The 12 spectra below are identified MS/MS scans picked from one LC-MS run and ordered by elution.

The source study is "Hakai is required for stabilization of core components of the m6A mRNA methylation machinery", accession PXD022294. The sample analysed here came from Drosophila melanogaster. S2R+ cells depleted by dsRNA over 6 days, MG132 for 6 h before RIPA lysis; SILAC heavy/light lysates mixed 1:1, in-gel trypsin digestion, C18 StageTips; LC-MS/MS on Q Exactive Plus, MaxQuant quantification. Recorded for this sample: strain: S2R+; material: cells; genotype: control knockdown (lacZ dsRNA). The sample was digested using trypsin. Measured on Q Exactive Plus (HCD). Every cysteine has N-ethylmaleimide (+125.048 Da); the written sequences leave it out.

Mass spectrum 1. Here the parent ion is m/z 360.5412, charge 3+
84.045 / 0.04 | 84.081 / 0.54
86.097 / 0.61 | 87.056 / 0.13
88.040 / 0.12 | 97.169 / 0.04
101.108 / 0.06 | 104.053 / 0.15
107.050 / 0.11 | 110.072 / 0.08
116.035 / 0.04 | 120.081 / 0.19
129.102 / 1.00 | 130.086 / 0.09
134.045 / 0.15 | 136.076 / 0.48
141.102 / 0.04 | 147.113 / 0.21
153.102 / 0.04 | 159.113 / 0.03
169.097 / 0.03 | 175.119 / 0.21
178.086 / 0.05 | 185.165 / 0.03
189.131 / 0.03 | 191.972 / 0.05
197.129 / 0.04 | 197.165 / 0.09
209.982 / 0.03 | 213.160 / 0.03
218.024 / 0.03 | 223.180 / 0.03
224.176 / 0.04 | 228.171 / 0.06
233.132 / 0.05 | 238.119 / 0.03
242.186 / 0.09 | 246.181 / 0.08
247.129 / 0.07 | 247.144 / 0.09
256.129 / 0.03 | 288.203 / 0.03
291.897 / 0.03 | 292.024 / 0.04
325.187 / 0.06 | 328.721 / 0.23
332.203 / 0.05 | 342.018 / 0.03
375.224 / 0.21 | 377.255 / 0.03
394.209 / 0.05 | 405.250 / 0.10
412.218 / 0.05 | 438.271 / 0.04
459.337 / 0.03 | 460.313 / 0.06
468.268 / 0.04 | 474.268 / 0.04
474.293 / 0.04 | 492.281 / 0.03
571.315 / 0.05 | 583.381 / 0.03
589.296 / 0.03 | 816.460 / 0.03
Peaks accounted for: [(134.045, "y1"), (247.129, "y2"), (375.224, "y3"), (474.293, "y4"), (242.186, "b2"), (405.250, "b3"), (492.281, "b4"), (116.035, "y1-H2O"), (224.176, "b2-H2O"), (474.268, "b4-H2O"), (589.296, "b5-NH3"), (816.460, "b7-NH3"), (101.108, "a1"), (377.255, "a3"), (84.081, "K-NH3 immonium"), (86.097, "L/I immonium"), (87.056, "N immonium"), (88.040, "D immonium"), (136.076, "Y immonium")]
Top candidate: KIYSNVKID, 99%
Precursor neutral mass: 1078.602 Da

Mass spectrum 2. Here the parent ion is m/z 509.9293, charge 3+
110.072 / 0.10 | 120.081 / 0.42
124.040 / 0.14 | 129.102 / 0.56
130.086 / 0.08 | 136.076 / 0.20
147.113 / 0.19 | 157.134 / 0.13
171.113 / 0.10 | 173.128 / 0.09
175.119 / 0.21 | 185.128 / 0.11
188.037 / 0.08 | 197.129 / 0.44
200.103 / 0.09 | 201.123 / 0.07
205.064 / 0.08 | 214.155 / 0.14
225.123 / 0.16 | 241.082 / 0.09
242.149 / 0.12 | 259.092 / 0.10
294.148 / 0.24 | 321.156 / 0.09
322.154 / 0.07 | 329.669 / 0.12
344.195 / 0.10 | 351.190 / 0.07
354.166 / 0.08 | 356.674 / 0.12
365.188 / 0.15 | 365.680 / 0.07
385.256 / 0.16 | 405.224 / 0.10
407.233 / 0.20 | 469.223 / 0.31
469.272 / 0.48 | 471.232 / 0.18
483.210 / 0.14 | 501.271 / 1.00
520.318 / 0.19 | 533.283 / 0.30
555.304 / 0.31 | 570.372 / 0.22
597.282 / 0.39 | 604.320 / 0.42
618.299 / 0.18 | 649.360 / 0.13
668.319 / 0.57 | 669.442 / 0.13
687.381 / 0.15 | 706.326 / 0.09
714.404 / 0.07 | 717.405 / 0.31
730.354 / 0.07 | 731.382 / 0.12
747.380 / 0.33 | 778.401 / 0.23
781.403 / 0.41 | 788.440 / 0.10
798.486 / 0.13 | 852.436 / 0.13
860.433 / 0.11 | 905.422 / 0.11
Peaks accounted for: [(175.119, "y1"), (322.154, "y2"), (469.223, "y3"), (597.282, "y4"), (668.319, "y5"), (781.403, "y6"), (852.436, "y7"), (747.380, "b7"), (405.224, "y3-CH4SO"), (533.283, "y4-CH4SO"), (604.320, "y5-CH4SO"), (717.405, "y6-CH4SO"), (788.440, "y7-CH4SO"), (618.299, "y11-NH3²⁺"), (329.669, "b6-H2O²⁺"), (730.354, "b7-NH3"), (365.188, "b7-H2O²⁺"), (365.680, "b7-NH3²⁺"), (120.081, "F immonium")]
Top candidate: FKGNQTALAQFM[+15.9949]R, 99%
Precursor neutral mass: 1526.766 Da
Probable second peptide in the scan: RANEFIEVGKPLR (3+), giving y3 385.256, b4 471.232, y5 570.372, y6 669.442, b6 731.382, y7 798.486

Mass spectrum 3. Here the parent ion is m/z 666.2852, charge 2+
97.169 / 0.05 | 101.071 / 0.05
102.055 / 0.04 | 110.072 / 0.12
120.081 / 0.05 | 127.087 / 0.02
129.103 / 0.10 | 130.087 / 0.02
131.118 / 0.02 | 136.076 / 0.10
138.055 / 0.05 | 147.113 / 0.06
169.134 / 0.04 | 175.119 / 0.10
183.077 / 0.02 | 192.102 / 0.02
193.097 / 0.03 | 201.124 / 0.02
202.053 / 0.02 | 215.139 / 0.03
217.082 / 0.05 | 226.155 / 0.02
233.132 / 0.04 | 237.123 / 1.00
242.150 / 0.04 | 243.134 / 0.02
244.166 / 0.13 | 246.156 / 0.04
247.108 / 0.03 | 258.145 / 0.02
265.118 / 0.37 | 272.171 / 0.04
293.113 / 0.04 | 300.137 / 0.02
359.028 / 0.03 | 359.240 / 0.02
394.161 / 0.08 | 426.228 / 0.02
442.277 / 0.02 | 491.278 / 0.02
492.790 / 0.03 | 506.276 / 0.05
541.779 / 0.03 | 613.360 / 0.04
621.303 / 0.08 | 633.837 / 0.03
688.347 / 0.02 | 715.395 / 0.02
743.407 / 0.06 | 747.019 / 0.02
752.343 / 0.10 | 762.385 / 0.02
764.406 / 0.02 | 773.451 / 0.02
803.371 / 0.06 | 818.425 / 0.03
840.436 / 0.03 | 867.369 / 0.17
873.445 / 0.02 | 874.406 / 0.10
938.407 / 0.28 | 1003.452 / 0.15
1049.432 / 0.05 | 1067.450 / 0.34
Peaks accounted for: [(175.119, "y1"), (246.156, "y2"), (359.240, "y3"), (506.276, "y4"), (621.303, "y5"), (752.343, "y6"), (867.369, "y7"), (938.407, "y8"), (1067.450, "y9"), (265.118, "b2"), (394.161, "b3"), (442.277, "y4-CH4SO"), (688.347, "y6-CH4SO"), (803.371, "y7-CH4SO"), (874.406, "y8-CH4SO"), (1003.452, "y9-CH4SO"), (1049.432, "y9-H2O"), (247.108, "b2-H2O"), (237.123, "a2"), (293.113, "internal-YE"), (102.055, "E immonium"), (136.076, "Y immonium")]
Top candidate: TYEADMDM[+15.9949]LAR, 99%
Precursor neutral mass: 1330.556 Da

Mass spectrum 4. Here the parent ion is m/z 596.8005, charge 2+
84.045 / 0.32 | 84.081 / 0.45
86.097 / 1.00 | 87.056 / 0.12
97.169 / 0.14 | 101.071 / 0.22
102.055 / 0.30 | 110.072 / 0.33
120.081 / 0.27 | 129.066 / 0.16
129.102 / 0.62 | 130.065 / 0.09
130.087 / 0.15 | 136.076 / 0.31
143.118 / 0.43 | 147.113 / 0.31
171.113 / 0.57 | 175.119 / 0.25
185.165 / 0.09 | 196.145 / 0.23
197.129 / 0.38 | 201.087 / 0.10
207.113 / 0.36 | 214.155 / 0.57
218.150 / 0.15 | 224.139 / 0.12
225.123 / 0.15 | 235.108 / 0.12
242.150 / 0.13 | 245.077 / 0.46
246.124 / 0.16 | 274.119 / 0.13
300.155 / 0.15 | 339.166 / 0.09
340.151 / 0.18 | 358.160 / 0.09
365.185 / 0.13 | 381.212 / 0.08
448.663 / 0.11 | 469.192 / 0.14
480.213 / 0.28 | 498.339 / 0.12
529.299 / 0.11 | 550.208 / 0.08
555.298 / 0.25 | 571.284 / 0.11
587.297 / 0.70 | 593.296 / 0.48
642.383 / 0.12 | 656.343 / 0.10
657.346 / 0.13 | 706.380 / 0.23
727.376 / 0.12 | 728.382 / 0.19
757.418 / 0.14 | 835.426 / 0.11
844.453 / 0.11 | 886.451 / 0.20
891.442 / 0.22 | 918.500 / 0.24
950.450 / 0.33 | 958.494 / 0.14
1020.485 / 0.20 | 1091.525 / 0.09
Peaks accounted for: [(147.113, "y1"), (218.150, "y2"), (365.185, "y3"), (480.213, "y4"), (593.296, "y5"), (706.380, "y6"), (835.426, "y7"), (950.450, "y8"), (242.150, "b2"), (129.102, "y1-H2O"), (130.087, "y1-NH3"), (529.299, "y5-CH4SO"), (642.383, "y6-CH4SO"), (886.451, "y8-CH4SO"), (224.139, "b2-H2O"), (225.123, "b2-NH3"), (339.166, "b3-H2O"), (340.151, "b3-NH3"), (469.192, "b4-NH3"), (101.071, "a1"), (214.155, "a2"), (587.297, "p-H2O²⁺"), (358.160, "internal-IDE"), (84.045, "E-H2O immonium"), (84.081, "K-NH3 immonium"), (86.097, "L/I immonium"), (102.055, "E immonium")]
Top candidate: QIDEIIDM[+15.9949]AK selected as M+1, 90%
Precursor neutral mass: 1191.586 Da (M+1 peak)
Probable second peptide in the scan: VAEYAFQYAK (2+), giving b2 171.113, b3 300.155, y3 381.212, y5 656.343, y6 727.376

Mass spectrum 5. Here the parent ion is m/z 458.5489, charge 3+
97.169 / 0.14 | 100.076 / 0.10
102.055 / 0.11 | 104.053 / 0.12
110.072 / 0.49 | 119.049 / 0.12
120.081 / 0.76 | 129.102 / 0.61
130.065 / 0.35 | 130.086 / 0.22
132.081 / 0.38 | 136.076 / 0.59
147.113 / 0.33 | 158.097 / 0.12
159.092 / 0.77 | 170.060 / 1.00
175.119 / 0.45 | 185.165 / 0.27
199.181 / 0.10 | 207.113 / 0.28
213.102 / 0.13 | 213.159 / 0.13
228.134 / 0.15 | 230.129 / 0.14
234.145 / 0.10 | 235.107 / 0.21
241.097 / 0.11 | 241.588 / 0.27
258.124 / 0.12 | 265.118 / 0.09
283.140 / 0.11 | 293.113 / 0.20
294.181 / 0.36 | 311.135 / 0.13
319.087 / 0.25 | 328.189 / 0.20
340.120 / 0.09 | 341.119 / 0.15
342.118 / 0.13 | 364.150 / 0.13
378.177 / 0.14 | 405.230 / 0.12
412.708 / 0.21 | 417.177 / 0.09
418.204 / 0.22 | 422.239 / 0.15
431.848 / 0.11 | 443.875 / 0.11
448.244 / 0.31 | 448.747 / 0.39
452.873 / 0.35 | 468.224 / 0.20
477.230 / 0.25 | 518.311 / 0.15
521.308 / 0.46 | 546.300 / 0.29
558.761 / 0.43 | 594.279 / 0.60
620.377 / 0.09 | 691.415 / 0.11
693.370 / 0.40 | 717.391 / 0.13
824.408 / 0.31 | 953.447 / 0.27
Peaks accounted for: [(175.119, "y1"), (418.204, "y3"), (546.300, "y4"), (693.370, "y5"), (824.408, "y6"), (412.708, "y6²⁺"), (953.447, "y7"), (477.230, "y7²⁺"), (558.761, "y8²⁺"), (594.279, "y9²⁺"), (258.124, "b2"), (468.224, "y7-H2O²⁺"), (230.129, "a2"), (452.873, "p-NH3³⁺"), (364.150, "internal-AYE"), (102.055, "E immonium"), (104.053, "M immonium"), (120.081, "F immonium"), (136.076, "Y immonium"), (159.092, "W immonium")]
Top candidate: WAYEMFKNER, 99%
Precursor neutral mass: 1372.625 Da

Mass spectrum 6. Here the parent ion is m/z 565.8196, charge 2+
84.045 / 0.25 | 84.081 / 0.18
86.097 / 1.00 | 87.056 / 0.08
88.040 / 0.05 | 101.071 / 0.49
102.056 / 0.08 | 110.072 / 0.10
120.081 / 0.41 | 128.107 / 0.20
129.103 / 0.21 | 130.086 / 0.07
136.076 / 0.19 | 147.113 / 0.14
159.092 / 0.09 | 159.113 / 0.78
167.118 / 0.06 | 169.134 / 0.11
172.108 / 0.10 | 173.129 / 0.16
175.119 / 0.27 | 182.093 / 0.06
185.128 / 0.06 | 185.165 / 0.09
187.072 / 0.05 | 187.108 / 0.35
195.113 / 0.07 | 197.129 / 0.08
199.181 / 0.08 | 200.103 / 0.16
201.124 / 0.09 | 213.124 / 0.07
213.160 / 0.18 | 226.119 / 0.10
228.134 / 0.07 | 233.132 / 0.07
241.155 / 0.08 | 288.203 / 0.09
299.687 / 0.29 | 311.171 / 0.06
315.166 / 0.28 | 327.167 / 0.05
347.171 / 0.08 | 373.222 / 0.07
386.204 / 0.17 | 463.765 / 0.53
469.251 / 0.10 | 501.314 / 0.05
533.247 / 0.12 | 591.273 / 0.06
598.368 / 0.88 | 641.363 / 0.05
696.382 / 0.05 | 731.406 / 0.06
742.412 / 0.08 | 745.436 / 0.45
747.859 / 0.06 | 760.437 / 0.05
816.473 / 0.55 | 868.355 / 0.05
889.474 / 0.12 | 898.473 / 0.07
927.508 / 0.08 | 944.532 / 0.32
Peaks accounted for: [(175.119, "y1"), (288.203, "y2"), (501.314, "y4"), (598.368, "y5"), (299.687, "y5²⁺"), (745.436, "y6"), (373.222, "y6²⁺"), (816.473, "y7"), (944.532, "y8"), (187.108, "b2"), (315.166, "b3"), (386.204, "b4"), (927.508, "y8-NH3"), (159.113, "a2"), (172.108, "internal-QA-CO"), (185.165, "internal-VL-CO"), (200.103, "internal-QA"), (213.160, "internal-VL"), (228.134, "internal-VQ"), (311.171, "internal-PNV"), (347.171, "internal-QAF"), (84.045, "Q-NH3 immonium"), (86.097, "L/I immonium"), (87.056, "N immonium"), (101.071, "Q immonium"), (120.081, "F immonium")]
Top candidate: SVQAFPNVLR, 99%
Precursor neutral mass: 1129.625 Da

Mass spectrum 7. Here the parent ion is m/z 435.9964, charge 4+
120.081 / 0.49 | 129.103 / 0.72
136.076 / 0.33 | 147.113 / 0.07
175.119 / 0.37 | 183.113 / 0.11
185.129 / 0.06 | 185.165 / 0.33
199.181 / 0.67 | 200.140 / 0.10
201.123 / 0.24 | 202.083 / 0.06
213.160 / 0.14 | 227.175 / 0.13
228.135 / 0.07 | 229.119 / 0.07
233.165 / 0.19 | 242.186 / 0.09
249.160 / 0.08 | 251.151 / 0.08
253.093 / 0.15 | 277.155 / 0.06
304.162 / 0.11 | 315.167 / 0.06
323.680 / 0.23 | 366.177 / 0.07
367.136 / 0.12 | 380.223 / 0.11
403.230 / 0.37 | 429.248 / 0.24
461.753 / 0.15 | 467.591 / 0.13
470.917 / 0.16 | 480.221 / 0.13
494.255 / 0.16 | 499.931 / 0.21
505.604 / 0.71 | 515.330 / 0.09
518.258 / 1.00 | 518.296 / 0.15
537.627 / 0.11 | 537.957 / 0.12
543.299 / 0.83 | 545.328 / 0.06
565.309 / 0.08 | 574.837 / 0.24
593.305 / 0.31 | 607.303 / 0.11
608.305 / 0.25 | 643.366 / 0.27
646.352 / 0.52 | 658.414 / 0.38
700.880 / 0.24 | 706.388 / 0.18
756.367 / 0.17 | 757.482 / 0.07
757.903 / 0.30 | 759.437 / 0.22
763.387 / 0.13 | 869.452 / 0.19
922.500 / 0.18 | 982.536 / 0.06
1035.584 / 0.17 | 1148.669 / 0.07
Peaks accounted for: [(175.119, "y1"), (304.162, "y2"), (403.230, "y3"), (518.258, "y4"), (646.352, "y5"), (323.680, "y5²⁺"), (759.437, "y6"), (380.223, "y6²⁺"), (922.500, "y7"), (461.753, "y7²⁺"), (1035.584, "y8"), (518.296, "y8²⁺"), (1148.669, "y9"), (574.837, "y9²⁺"), (643.366, "y10²⁺"), (429.248, "y10³⁺"), (700.880, "y11²⁺"), (467.591, "y11³⁺"), (757.903, "y12²⁺"), (505.604, "y12³⁺"), (543.299, "y13³⁺"), (227.175, "b2"), (593.305, "b5"), (706.388, "b6"), (982.536, "b8"), (315.167, "y5-NH3²⁺"), (199.181, "a2"), (565.309, "a5"), (200.140, "internal-LN-CO"), (201.123, "internal-VE-CO"), (228.135, "internal-LN"), (229.119, "internal-VE"), (242.186, "internal-LK"), (249.160, "internal-LY-CO"), (251.151, "internal-HL"), (253.093, "internal-DH"), (277.155, "internal-LY"), (366.177, "internal-DHL"), (367.136, "internal-NDH"), (480.221, "internal-LNDH"), (136.076, "Y immonium")]
Top candidate: LLNDHLLYLKDVER, 99%
Precursor neutral mass: 1739.956 Da

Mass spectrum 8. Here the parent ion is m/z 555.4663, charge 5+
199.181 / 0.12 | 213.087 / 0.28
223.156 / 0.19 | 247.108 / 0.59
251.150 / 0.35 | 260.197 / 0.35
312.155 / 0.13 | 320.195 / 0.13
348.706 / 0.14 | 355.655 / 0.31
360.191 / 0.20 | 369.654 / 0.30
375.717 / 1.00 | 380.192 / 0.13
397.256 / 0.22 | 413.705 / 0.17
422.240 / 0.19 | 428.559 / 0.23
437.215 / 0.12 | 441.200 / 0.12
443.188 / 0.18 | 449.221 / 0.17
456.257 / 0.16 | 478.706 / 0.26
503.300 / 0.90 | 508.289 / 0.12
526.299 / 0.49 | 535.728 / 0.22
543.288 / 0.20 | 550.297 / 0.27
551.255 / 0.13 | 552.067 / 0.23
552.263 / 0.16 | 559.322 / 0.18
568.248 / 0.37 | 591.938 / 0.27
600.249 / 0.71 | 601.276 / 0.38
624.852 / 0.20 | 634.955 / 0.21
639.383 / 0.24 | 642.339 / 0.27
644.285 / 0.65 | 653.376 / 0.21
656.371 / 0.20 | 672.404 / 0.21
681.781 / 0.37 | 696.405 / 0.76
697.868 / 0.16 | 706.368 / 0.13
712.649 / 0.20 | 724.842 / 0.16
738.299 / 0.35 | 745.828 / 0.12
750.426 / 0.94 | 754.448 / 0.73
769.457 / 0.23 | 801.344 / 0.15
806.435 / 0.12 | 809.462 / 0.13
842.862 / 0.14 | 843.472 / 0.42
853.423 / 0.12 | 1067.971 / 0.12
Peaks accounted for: [(260.197, "y2"), (397.256, "y3"), (526.299, "y4"), (639.383, "y5"), (320.195, "y5²⁺"), (696.405, "y6"), (348.706, "y6²⁺"), (843.472, "y7"), (422.240, "y7²⁺"), (642.339, "y11²⁺"), (428.559, "y11³⁺"), (738.299, "b5"), (369.654, "b5²⁺"), (443.188, "b6²⁺"), (478.706, "b7²⁺"), (535.728, "b8²⁺"), (600.249, "b9²⁺"), (681.781, "b10²⁺"), (745.828, "b11²⁺"), (568.248, "b13³⁺"), (601.276, "b14³⁺"), (644.285, "b15³⁺"), (1067.971, "b17²⁺"), (508.289, "y4-H2O"), (697.868, "y12-NH3²⁺"), (842.862, "b13-H2O²⁺"), (552.067, "p-NH3⁵⁺"), (213.087, "internal-PD"), (223.156, "internal-HI-CO"), (251.150, "internal-HI"), (312.155, "internal-PDV"), (380.192, "internal-LEH"), (437.215, "internal-GLEH"), (441.200, "internal-PDVE"), (552.263, "p-NH3⁵⁺ 13C")]
Top candidate: SRCEHFANEYKPDVEFGLEHIK, 99%
Precursor neutral mass: 2772.295 Da

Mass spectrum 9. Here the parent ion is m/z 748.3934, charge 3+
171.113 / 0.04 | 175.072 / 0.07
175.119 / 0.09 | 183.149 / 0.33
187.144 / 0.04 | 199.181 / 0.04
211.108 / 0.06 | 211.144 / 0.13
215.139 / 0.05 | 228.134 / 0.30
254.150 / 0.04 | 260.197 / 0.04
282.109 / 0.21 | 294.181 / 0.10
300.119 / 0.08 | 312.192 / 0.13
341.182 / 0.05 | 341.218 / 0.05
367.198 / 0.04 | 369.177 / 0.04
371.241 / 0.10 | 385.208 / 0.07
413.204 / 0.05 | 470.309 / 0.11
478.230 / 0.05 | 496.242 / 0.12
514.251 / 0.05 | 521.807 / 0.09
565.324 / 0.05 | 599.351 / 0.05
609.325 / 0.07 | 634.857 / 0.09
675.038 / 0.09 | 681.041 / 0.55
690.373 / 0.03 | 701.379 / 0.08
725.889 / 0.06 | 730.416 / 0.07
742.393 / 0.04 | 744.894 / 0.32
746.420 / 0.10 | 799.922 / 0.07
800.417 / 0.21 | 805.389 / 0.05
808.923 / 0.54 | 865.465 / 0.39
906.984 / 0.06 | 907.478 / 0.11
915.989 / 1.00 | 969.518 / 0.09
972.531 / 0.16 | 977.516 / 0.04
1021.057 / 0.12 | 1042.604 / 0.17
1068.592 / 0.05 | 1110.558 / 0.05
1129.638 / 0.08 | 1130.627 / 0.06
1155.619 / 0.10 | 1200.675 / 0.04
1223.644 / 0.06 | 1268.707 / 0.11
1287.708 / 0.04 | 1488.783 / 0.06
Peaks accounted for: [(175.119, "y1"), (371.241, "y3"), (470.309, "y4"), (599.351, "y5"), (746.420, "y6"), (1042.604, "y9"), (521.807, "y9²⁺"), (1129.638, "y10"), (565.324, "y10²⁺"), (1200.675, "y11"), (1287.708, "y12"), (701.379, "y13²⁺"), (1488.783, "y14"), (744.894, "y14²⁺"), (808.923, "y15²⁺"), (865.465, "y16²⁺"), (915.989, "y17²⁺"), (972.531, "y18²⁺"), (1021.057, "y19²⁺"), (681.041, "y19³⁺"), (300.119, "b3"), (413.204, "b4"), (514.251, "b5"), (799.922, "y15-H2O²⁺"), (800.417, "y15-NH3²⁺"), (906.984, "y17-H2O²⁺"), (907.478, "y17-NH3²⁺"), (282.109, "b3-H2O"), (496.242, "b5-H2O"), (609.325, "b6-H2O"), (175.072, "a2"), (385.208, "a4"), (742.393, "p-H2O³⁺"), (183.149, "internal-PI-CO"), (187.144, "internal-IT-CO"), (211.144, "internal-PI"), (215.139, "internal-IT"), (294.181, "internal-PIT-H2O"), (312.192, "internal-PIT")]
Top candidate: DSPITIQSNSASPAKFEVPVR, 99%
Precursor neutral mass: 2242.158 Da

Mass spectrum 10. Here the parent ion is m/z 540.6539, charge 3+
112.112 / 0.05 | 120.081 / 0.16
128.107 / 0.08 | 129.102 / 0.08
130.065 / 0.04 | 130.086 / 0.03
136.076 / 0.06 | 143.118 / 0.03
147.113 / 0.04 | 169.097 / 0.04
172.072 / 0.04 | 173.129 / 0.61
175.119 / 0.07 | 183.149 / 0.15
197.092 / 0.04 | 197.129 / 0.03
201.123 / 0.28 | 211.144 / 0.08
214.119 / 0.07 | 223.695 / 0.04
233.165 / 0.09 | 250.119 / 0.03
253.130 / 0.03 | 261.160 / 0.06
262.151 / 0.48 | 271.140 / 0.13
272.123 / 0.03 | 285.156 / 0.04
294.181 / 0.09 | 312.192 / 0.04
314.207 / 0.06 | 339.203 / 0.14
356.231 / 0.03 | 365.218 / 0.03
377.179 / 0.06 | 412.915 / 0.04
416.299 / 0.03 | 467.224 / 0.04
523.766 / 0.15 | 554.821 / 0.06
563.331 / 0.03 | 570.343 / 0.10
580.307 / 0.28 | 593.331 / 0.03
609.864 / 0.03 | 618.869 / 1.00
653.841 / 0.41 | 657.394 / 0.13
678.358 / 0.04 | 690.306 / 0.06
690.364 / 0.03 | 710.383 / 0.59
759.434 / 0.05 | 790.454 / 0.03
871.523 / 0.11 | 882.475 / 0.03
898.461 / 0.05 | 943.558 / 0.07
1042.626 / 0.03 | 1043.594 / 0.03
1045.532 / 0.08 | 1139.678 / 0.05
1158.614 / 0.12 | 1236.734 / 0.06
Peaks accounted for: [(147.113, "y1"), (416.299, "y3"), (759.434, "y6"), (943.558, "y8"), (1042.626, "y9"), (1139.678, "y10"), (570.343, "y10²⁺"), (1236.734, "y11"), (618.869, "y11²⁺"), (214.119, "b2"), (271.140, "b3"), (129.102, "y1-H2O"), (130.086, "y1-NH3"), (609.864, "y11-H2O²⁺"), (197.092, "b2-NH3"), (253.130, "b3-H2O"), (285.156, "internal-NGL"), (294.181, "internal-PPV"), (365.218, "internal-GLPP"), (593.331, "internal-PPVAID")]
Top candidate: VNGLPPVAIDLDRIK, 99%
Precursor neutral mass: 1618.940 Da

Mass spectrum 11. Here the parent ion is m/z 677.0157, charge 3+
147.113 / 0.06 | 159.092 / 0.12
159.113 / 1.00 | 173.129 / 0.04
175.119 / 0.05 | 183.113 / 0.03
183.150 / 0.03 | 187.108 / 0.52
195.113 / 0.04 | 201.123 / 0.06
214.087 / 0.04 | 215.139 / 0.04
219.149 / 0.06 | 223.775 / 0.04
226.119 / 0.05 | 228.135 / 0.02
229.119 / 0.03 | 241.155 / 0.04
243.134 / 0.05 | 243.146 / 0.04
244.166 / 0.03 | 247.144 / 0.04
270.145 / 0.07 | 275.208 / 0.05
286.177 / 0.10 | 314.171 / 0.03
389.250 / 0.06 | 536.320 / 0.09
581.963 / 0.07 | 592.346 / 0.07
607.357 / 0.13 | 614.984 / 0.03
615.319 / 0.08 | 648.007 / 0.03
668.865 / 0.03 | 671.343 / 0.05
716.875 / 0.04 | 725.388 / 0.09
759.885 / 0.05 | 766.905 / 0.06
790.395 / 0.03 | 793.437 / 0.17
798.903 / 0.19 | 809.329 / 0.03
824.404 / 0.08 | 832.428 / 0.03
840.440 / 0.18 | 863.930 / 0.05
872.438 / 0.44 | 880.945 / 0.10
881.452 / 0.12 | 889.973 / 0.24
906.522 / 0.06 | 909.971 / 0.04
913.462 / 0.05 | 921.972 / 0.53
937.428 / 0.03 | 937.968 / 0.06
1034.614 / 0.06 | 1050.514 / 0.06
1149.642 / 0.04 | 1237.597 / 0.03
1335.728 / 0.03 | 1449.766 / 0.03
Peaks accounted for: [(147.113, "y1"), (275.208, "y2"), (389.250, "y3"), (536.320, "y4"), (607.357, "y5"), (793.437, "y6"), (906.522, "y7"), (1034.614, "y8"), (1149.642, "y9"), (1335.728, "y10"), (1449.766, "y11"), (725.388, "y11²⁺"), (798.903, "y12²⁺"), (872.438, "y13²⁺"), (581.963, "y13³⁺"), (921.972, "y14²⁺"), (614.984, "y14³⁺"), (648.007, "y15³⁺"), (187.108, "b2"), (286.177, "b3"), (716.875, "y11-NH3²⁺"), (766.905, "y12-CH4SO²⁺"), (790.395, "y12-NH3²⁺"), (840.440, "y13-CH4SO²⁺"), (863.930, "y13-NH3²⁺"), (889.973, "y14-CH4SO²⁺"), (913.462, "y14-NH3²⁺"), (159.113, "a2"), (671.343, "p-NH3³⁺"), (219.149, "internal-VF-CO"), (243.146, "internal-NK"), (247.144, "internal-VF"), (159.092, "W immonium")]
Top candidate: SVVFM[+15.9949]NWDKIWAFNKK, 99%
Precursor neutral mass: 2028.025 Da

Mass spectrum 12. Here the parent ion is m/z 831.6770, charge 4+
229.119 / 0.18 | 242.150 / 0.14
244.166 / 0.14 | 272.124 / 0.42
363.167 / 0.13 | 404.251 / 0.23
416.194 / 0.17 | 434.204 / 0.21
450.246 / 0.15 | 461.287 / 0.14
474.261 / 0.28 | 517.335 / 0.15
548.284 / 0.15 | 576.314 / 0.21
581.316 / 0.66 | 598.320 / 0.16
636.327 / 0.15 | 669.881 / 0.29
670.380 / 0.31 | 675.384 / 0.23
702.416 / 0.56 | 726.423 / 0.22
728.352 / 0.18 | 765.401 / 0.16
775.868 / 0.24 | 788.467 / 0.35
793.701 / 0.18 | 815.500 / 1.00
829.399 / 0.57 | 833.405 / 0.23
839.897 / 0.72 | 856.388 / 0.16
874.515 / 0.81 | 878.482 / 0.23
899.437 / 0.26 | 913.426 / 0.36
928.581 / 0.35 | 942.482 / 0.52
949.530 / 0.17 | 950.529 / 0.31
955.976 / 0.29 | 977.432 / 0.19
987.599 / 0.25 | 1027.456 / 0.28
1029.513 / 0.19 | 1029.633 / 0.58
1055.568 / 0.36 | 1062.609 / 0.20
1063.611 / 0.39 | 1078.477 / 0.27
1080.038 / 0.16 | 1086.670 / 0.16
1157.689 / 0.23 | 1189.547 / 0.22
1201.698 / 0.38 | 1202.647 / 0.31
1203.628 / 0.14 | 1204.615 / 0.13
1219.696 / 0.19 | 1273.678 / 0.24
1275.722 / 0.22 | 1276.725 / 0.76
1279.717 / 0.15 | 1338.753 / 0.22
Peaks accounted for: [(404.251, "y4"), (517.335, "y5"), (702.416, "y7"), (815.500, "y8"), (928.581, "y9"), (1029.633, "y10"), (1157.689, "y11"), (775.868, "b13²⁺"), (839.897, "b14²⁺"), (913.426, "b15²⁺"), (1027.456, "b16²⁺"), (878.482, "y15-H2O²⁺"), (1189.547, "b19-H2O²⁺")]
Top candidate: VLDQKHENCVSTAQFCLQTILNALSGLK, 90%
Precursor neutral mass: 3322.679 Da
Probable second peptide in the scan: DVGIGGVISLLWFQR (2+), giving b3 272.124, y3 450.246, b7 598.320, y4 636.327, y7 949.530, y8 1062.609, y11 1275.722